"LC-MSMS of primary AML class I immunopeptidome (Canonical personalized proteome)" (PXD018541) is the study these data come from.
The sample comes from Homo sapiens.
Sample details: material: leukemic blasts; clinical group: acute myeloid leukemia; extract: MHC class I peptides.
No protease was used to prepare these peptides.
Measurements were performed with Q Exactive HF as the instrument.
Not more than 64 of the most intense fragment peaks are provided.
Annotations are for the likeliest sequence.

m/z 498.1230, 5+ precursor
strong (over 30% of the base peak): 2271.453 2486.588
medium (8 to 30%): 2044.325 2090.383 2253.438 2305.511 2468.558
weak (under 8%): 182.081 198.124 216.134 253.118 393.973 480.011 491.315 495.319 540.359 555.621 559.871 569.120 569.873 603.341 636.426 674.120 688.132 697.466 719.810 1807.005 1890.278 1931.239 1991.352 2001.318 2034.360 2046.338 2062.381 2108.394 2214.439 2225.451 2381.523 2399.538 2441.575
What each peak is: y19 at 2271.453, precursor at 2486.588, y19-H2O at 2253.438, y16 at 2044.325, b20 at 2305.511, y15 at 1931.239, y18 at 2214.439, y1 at 182.081, y20-H2O at 2381.523, y20 at 2399.538, y17+++ at 719.810, y2 at 253.118, b2-H2O at 198.124, b2 at 216.134
Leading candidate: SKGGLIKTKRKRKKQRVKIAY (probable)
Elemental formula: C111H204N38O26
Calculated mass: 2485.5809 Da
Mass error: -0.9 ppm
Bonds covered: 8 of 20
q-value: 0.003
From protein: Tissue factor pathway inhibitor (TFPI, P10646)
Position in protein: 276-296
Protein's organism: Homo sapiens